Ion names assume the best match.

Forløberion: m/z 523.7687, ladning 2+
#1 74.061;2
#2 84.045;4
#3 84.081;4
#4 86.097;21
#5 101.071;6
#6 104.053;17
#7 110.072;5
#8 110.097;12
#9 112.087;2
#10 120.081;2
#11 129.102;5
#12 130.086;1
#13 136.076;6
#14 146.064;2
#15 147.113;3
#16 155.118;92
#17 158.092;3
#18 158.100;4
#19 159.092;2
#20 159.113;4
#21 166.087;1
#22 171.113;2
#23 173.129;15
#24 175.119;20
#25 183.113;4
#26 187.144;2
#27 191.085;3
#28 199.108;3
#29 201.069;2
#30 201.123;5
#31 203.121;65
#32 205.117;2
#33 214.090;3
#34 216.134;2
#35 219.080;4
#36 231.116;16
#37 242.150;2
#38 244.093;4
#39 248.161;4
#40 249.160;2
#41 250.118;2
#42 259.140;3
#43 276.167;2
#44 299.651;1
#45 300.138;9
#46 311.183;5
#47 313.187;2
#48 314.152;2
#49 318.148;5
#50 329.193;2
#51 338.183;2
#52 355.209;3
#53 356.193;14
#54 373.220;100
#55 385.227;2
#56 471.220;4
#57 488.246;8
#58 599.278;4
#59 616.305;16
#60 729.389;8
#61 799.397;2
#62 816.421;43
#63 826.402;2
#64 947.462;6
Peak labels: y1 = 175.119, y2 = 276.167, y3 = 373.220, y4 = 488.246, y5 = 616.305, y6 = 729.389, y7 = 816.421, y8 = 947.462, b2 = 231.116, b3 = 318.148, y1-NH3 = 158.092, y2-NH3 = 259.140, y3-H2O = 355.209, y3-NH3 = 356.193, y4-NH3 = 471.220, y5-NH3 = 599.278, y5-H2O++ = 299.651, y7-NH3 = 799.397, b3-H2O = 300.138, a2 = 203.121, int PT-CO = 171.113, int SL-CO = 173.129, int SL-H2O = 183.113, int MS-CO = 191.085, int PT = 199.108, int MS-H2O = 201.069, int SL = 201.123, int MS = 219.080, int LQ = 242.150, int QD = 244.093, Imm-T = 74.061, Imm-Q-NH3 = 84.045, Imm-L/I = 86.097, Imm-Q = 101.071, Imm-M = 104.053, Imm-R-NH3 = 112.087
Candidates:
1) VMSLQDPTR	99%
PTMs: none; Error: +0.2 ppm; Matched intensity: 71%; From protein: Tryptophan--tRNA ligase (trpS, P67592); Residues: 184-192; Protein's organism: Staphylococcus aureus; Measured neutral mass: 1045.523 Da; Order taken from the database: none

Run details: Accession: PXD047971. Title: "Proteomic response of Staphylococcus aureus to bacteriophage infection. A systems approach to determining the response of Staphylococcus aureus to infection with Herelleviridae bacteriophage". The sample is from Staphylococcus aureus. Cleaved with trypsin. MS used: Q Exactive HF.